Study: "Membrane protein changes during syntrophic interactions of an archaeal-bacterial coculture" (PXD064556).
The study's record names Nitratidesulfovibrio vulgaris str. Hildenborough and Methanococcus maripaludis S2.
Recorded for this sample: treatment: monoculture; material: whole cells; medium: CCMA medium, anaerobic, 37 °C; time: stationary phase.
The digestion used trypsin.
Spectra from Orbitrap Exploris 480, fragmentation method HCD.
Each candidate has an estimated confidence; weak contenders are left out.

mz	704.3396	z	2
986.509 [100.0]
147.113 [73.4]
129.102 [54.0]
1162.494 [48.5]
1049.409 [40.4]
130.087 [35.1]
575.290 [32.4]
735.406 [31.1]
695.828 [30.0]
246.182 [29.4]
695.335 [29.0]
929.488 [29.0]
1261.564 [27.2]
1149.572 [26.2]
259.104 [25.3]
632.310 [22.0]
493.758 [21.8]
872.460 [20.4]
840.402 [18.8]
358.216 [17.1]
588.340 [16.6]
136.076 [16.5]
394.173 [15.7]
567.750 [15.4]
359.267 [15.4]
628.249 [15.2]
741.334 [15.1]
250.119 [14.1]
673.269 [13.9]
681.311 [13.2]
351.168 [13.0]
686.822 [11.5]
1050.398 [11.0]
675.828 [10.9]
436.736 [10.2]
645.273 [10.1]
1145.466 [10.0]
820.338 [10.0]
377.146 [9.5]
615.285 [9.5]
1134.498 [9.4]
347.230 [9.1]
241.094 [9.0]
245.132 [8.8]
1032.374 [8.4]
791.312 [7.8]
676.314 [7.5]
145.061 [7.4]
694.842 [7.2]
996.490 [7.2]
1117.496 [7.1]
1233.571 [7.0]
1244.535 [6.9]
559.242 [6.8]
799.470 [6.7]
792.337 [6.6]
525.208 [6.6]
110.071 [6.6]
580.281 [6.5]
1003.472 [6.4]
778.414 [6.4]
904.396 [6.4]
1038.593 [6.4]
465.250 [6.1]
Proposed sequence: GSNYGGHFNDLVK
Est. probability: 99%
Molecular formula: C62H90N18O20
Share of listed intensity explained: 76%
Cleavages seen: 11 of 12
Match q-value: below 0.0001
Order not shown by the fragments: N9-D10
Peak annotations: 986.509 is y9, 147.113 is y1, 129.102 is y1-H2O, 1162.494 is b11, 1049.409 is b10, 130.087 is y1-NH3, 575.290 is y10++, 735.406 is y6, 695.828 is parent-NH3++, 246.182 is y2, 695.335 is parent-H2O++, 929.488 is y8, 1261.564 is b12, 1149.572 is y10, 259.104 is b3, 632.310 is y11++, 493.758 is y9++, 872.460 is y7, 588.340 is y5, 136.076 is Imm-Y, 359.267 is y3, 673.269 is b7, 675.828 is y12++, 436.736 is y7++, 645.273 is a7, 1145.466 is b11-NH3, 820.338 is b8, 377.146 is int. FND, 1134.498 is a11, 241.094 is b3-H2O, 1032.374 is b10-NH3, 145.061 is b2, 1233.571 is a12, 1244.535 is b12-NH3, 525.208 is b10++, 110.071 is Imm-H, 465.250 is y8++